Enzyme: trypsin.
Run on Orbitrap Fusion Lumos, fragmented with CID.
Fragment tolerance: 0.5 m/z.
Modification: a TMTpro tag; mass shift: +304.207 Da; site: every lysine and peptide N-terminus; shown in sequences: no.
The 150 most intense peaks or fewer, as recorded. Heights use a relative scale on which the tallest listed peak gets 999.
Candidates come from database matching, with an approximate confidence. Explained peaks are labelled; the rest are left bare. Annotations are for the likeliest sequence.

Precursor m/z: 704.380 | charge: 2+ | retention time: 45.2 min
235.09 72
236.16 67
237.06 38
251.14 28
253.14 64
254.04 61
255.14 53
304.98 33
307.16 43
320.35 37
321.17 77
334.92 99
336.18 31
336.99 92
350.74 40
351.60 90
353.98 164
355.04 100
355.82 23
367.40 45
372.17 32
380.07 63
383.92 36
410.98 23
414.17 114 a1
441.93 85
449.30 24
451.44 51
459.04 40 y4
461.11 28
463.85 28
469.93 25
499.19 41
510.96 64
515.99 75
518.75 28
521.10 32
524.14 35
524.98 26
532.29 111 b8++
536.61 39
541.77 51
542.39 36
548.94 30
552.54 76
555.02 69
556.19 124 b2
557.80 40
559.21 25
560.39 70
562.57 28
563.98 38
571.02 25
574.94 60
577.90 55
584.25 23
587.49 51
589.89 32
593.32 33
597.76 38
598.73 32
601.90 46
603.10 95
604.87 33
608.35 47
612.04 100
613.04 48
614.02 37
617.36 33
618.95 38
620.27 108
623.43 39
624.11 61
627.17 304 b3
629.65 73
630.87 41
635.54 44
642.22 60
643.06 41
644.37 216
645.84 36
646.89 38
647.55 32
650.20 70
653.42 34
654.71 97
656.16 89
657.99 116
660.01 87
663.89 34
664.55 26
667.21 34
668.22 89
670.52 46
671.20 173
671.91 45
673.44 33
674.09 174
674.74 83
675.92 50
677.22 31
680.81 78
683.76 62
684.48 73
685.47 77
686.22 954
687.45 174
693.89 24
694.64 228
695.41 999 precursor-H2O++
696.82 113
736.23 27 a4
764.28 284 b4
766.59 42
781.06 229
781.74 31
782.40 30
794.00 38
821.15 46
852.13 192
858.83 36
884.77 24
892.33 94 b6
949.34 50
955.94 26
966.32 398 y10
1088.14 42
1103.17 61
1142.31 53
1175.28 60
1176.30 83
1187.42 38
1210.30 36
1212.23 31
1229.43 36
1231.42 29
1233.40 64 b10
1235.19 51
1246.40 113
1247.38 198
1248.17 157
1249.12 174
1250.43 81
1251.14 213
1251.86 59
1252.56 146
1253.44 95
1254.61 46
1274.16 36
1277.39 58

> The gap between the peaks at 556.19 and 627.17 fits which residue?
The match is alanine (A): gap 70.98, residue mass 71.04.

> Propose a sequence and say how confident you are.
HNAHGAGNGLR
ID confidence: very high

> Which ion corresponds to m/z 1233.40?
The peak at m/z 1233.40 is b10: the first 10 residues (HNAHGAGNGL), charge 1+.

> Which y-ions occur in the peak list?
y4 and y10.